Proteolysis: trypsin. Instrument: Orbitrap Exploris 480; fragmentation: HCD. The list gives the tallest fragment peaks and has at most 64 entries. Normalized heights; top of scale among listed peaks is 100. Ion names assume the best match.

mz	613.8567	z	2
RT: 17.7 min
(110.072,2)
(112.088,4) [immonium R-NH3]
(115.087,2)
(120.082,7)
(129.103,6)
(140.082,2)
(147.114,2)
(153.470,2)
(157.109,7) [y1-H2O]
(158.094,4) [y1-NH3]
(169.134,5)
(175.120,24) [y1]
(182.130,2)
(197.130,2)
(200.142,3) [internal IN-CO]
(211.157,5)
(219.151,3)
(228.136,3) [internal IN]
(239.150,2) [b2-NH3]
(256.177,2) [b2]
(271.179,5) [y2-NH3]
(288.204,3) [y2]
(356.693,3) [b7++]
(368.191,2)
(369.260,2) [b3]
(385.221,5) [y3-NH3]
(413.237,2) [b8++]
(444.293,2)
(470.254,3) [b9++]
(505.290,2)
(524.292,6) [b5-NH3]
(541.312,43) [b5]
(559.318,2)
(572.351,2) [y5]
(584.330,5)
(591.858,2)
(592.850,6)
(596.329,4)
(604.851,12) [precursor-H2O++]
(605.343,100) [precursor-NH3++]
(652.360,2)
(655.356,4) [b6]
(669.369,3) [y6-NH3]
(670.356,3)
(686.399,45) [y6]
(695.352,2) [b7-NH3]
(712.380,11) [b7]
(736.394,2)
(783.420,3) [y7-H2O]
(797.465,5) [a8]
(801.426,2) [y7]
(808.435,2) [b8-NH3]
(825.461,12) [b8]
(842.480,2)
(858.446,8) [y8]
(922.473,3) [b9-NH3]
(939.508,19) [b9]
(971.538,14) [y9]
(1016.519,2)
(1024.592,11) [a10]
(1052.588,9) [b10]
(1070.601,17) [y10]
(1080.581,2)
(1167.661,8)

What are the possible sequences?
1) RVLGDNGINIR (confidence 99%)

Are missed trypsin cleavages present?
The enzyme failed to cut after R1, giving a count of 1.

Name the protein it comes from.
ACT domain-containing protein (GFC01_01510, A0A6N7INR4, Desulfofundulus thermobenzoicus), residues 22 to 32 (not unique: other genes encoding it, 1).